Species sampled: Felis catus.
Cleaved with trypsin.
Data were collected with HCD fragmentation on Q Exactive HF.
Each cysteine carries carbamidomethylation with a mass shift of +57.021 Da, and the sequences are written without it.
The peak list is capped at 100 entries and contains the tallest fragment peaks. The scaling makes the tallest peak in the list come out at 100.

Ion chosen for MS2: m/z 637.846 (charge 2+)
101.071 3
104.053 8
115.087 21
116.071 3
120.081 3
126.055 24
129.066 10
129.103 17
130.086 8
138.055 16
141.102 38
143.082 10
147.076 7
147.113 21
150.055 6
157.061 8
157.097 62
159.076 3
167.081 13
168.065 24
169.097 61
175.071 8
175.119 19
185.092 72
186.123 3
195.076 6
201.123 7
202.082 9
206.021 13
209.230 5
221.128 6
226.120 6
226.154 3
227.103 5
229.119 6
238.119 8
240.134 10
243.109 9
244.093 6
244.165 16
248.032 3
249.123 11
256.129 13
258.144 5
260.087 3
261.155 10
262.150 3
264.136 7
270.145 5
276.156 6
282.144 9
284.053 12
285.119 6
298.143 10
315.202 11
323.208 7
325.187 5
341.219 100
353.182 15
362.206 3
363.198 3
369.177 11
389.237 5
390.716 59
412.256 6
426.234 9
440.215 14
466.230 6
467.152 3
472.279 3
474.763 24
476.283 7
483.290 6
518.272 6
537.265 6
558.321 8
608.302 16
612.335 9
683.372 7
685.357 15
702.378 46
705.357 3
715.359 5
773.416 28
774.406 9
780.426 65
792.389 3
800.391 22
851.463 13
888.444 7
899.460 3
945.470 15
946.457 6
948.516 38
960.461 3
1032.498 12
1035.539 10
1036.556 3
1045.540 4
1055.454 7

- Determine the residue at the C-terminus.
  Lysine, i.e. K.

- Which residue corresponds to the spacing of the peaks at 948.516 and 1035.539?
  The two peaks differ by 87.023; this matches serine (S), residue mass 87.032.

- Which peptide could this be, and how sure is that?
  1. AAPSPAPAEAAPPK | firm, 99%

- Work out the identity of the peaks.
  115.087  a2
129.103  y1-H2O
130.086  y1-NH3
143.082  b2
147.113  y1
226.154  y2-H2O
238.119  int(APS-H2O)
240.134  b3
244.165  y2
256.129  int(APS)
264.136  int(PSP-H2O)
282.144  int(PSP)
323.208  y3-H2O
341.219  y3
353.182  int(APSP)
369.177  int(APAE)
390.716  y8^2
412.256  y4
426.234  y9^2
440.215  int(PAEAA)
466.230  int(PAPAE)
474.763  y10^2
483.290  y5
518.272  y11^2
537.265  int(PAPAEA)
612.335  y6
683.372  y7
780.426  y8
792.389  b9
851.463  y9
948.516  y10
1035.539  y11

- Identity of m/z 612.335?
  The signal at m/z 612.335 is annotated y6: the last 6 residues (EAAPPK), charge 1+.